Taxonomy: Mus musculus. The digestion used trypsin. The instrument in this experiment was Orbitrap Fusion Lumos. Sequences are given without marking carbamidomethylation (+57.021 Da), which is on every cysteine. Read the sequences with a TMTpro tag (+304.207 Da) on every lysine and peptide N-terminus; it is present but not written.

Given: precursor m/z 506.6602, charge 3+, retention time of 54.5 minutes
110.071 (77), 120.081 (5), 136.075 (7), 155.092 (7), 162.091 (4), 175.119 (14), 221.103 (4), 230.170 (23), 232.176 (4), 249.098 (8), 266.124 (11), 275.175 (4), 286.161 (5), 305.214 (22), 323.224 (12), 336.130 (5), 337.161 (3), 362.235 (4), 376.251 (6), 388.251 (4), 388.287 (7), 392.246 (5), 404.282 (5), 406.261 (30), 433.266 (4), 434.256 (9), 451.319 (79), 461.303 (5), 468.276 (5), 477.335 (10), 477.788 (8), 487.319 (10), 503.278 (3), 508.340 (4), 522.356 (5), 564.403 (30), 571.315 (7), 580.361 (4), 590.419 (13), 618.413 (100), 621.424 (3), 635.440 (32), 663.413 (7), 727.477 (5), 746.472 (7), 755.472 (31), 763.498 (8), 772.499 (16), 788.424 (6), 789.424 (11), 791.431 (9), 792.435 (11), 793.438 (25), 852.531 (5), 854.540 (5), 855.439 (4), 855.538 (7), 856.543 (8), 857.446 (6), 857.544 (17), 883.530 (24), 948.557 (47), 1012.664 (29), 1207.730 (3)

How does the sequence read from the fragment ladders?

A precursor at m/z 506.6602 with charge 3+ means a neutral mass of 1516.959 Da.

Series: y; read from: C-terminus; start: water plus a proton (19.018):
y1 451.319: +432.301 = K(+304.21)
y2 564.403: +113.084 = L/I
y3 635.440: +71.037 = A
y4 763.498: +128.058 = Q
Mass difference, last y ion to MH+: 754.47 = a stretch of undetermined residues

From the N-terminus, the b series, with one proton (1.007) as its origin:
b1 406.261: +405.254 = T with the terminal +304.21
b3 618.413: +212.152 = a gap, perhaps L/I + V
b4 755.472: +137.059 = H
b5 883.530: +128.058 = Q
(MH+ - H2O) less the final b ion: 616.43 = a stretch of undetermined residues

Combined: T[212.152 Da]HQALK. These steps give only the mass of each gap. Each L may be isoleucine.

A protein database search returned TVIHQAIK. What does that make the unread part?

- VI: calculated 212.152, observed 212.152
Whole peptide: calculated 1516.959 Da, measured 1516.959.

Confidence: 99%
Annotated peaks:
- 451.319: y1
- 564.403: y2
- 635.440: y3
- 763.498: y4
- 406.261: b1
- 618.413: b3
- 755.472: b4
- 883.530: b5
- 477.788: b6(2+)
- 746.472: y4-NH3
- 487.319: b2-H2O
- 433.266: b5-H2O(2+)
- 477.335: a2
- 590.419: a3
- 727.477: a4
- 855.538: a5
- 266.124: int HQ
- 337.161: int HQA
- 110.071: imm(H)
- 305.214: intact tag